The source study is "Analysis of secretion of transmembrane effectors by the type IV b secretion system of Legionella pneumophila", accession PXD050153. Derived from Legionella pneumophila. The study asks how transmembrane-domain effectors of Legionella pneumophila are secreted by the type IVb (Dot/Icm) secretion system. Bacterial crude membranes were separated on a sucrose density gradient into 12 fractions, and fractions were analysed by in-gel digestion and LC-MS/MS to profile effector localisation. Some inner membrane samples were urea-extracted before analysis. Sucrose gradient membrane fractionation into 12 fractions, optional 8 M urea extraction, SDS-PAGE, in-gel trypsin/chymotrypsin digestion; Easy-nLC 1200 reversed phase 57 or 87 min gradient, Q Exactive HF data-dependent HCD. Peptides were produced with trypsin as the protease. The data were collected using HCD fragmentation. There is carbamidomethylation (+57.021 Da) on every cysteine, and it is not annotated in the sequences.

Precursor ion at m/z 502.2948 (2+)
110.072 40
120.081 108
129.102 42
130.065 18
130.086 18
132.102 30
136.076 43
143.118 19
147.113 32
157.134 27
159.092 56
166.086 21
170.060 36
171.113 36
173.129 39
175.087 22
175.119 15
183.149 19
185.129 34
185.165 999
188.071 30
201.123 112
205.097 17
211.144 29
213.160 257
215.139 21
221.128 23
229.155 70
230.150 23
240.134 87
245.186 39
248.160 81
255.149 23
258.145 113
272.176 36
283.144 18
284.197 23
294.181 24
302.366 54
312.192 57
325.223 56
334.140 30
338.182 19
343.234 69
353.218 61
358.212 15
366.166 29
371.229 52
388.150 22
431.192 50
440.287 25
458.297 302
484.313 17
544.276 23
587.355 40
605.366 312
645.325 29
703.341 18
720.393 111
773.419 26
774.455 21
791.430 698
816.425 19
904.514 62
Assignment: VIADFPLTK (confident)
Elemental formula: C48H78N10O13; Error: +0.1 ppm; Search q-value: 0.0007; Residues whose order the peaks leave open: P6-L7
Assigned peaks: [(147.113, "y1+"), (248.160, "y2+"), (458.297, "y4+"), (605.366, "y5+"), (720.393, "y6+"), (791.430, "y7+"), (904.514, "y8+"), (213.160, "b2+"), (284.197, "b3+"), (129.102, "y1-H2O+"), (130.086, "y1-NH3+"), (230.150, "y2-H2O+"), (343.234, "y3-H2O+"), (440.287, "y4-H2O+"), (587.355, "y5-H2O+"), (294.181, "y5-H2O++"), (773.419, "y7-H2O+"), (185.165, "a2+"), (157.134, "internal IA-CO"), (183.149, "internal PL-CO"), (185.129, "internal IA"), (211.144, "internal PL"), (215.139, "internal LT"), (312.192, "internal PLT"), (334.140, "internal ADF"), (358.212, "internal FPL"), (431.192, "internal ADFP"), (120.081, "immonium F")]